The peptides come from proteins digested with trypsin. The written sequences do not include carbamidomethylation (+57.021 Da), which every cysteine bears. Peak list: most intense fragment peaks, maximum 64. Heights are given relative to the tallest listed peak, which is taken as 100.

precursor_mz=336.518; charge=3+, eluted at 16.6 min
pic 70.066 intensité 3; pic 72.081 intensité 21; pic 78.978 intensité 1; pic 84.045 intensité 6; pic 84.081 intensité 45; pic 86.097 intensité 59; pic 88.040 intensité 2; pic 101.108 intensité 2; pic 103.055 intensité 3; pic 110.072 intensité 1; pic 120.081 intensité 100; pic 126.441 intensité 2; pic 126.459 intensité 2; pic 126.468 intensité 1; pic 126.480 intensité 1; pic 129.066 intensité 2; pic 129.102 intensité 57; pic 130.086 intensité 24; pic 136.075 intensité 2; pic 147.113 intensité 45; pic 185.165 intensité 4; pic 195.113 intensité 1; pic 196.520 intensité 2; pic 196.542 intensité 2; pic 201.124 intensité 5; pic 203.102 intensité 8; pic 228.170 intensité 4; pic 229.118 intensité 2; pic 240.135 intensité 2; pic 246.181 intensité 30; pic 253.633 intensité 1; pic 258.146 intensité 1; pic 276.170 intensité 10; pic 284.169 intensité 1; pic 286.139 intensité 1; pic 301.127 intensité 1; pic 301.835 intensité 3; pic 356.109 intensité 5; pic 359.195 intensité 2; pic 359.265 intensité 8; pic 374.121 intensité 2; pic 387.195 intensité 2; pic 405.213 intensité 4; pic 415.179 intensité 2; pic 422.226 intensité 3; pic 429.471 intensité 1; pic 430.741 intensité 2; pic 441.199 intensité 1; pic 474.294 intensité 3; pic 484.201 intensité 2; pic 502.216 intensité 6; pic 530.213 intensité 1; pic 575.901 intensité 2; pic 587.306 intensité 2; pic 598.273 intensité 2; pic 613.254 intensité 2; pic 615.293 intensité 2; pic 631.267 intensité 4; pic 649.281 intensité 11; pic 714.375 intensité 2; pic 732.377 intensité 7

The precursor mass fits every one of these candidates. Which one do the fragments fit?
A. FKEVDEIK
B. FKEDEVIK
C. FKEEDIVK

Final answer: C, FKEEDIVK.

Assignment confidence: firm
Annotation: y1 = 147.113; y2 = 246.181; y3 = 359.265; y4 = 474.294; y6 = 732.377; y7^2 = 430.741; b2 = 276.170; b3 = 405.213; b5 = 649.281; y1-H2O = 129.102; y1-NH3 = 130.086; y2-H2O = 228.170; y7-NH3^2 = 422.226; b5-H2O = 631.267; int(DI-CO) = 201.124; int(DI) = 229.118; int(KE-H2O) = 240.135; int(KE) = 258.146; int(EED-H2O) = 356.109; int(EED) = 374.121; int(KEED) = 502.216; imm. V = 72.081; imm. E-H2O = 84.045; imm. K-NH3 = 84.081; imm. L/I = 86.097; imm. D = 88.040; imm. K = 101.108; imm. F = 120.081